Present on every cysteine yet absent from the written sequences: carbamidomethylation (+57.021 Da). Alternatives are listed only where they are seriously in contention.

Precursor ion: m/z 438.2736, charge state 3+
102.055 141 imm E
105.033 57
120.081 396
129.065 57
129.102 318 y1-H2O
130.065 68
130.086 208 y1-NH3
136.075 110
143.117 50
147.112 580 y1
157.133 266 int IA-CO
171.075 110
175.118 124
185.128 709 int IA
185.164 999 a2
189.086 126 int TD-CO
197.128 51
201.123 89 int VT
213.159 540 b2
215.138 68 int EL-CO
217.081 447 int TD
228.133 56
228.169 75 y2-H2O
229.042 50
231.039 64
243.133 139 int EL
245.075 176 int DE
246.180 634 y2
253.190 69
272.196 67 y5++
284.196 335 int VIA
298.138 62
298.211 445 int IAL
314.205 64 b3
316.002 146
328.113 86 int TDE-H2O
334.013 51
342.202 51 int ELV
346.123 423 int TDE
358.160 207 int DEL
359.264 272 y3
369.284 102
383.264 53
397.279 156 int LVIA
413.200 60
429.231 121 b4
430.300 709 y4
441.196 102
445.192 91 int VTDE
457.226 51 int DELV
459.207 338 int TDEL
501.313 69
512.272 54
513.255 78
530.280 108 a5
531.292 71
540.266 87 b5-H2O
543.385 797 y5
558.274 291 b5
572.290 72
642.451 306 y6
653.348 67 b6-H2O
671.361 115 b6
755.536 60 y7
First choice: LVTDELVIALVK
Estimated probability: 0.99
Modified residues: none
Molecular formula: C61H109N13O18
Monoisotopic mass: 1311.8014 Da
Explained intensity: 83%
Bond coverage: 10 of 11
Neutral mass: 1311.799 Da
Residues the ladder does not order: L1-V2

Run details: Proteolysis: trypsin. These are HCD spectra acquired on Q Exactive HF.